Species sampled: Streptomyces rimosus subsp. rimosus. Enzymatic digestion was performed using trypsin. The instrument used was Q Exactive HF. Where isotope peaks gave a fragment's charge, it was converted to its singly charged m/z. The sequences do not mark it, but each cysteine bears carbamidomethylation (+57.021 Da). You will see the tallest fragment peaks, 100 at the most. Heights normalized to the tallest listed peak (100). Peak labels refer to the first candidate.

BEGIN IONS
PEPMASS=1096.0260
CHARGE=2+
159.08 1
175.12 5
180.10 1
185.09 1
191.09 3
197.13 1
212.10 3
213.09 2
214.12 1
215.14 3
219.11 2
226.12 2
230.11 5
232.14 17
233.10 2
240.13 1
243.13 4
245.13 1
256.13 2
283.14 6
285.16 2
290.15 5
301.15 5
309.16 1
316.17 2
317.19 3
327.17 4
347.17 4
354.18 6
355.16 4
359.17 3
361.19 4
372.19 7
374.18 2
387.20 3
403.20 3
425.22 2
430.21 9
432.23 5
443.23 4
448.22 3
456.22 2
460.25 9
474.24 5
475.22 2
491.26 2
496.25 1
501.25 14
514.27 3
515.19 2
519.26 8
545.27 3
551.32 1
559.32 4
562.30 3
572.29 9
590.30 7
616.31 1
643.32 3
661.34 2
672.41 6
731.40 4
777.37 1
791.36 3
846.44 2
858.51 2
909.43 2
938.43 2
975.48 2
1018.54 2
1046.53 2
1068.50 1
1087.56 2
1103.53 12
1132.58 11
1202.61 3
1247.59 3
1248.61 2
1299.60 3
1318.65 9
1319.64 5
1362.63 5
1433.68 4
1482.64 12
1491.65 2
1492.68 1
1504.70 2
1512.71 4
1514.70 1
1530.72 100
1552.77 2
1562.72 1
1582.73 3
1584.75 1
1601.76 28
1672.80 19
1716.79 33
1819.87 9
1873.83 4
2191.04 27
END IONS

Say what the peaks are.
int(AS) 159.08 | y(1) 175.12 | int(PD-CO) 185.09 | b(3)-H2O 212.10 | int(PD) 213.09 | int(AF) 219.11 | b(3) 230.11 | y(2) 232.14 | int(AAP) 240.13 | b(4)-H2O 283.14 | int(AAF) 290.15 | b(4) 301.15 | y(3) 347.17 | b(5)-H2O 354.18 | int(AAPD) 355.16 | int(AAFA) 361.19 | b(5) 372.19 | int(FAAP) 387.20 | y(4)-NH3 443.23 | y(4) 460.25 | a(6) 491.26 | b(6)-H2O 501.25 | b(6) 519.26 | y(5) 559.32 | a(7) 562.30 | b(7)-H2O 572.29 | b(7) 590.30 | b(8)-H2O 643.32 | b(8) 661.34 | y(6) 672.41 | y(8) 858.51 | y(9) 1018.54 | y(10) 1132.58 | y(12) 1318.65 | y(13) 1433.68 | y(14)-H2O 1512.71 | y(14) 1530.72 | y(15)-NH3 1584.75 | y(15) 1601.76 | y(16) 1672.80 | y(17) 1819.87 | parent 2191.04

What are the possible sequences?
AASAAFAAPDADNCSVLVLDGR [0.99]

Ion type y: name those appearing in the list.
y1, y2, y3, y4, y5, y6, y8, y9, y10, y12, y13, y14, y15, y16 and y17.

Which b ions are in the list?
b3, b4, b5, b6, b7 and b8.

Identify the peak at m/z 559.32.
For m/z 559.32, the assignment is y(5): the last 5 residues (VLDGR), charge 1+.

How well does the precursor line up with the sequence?
Calculated m/z 1096.0260 implies an error of 0.0 ppm.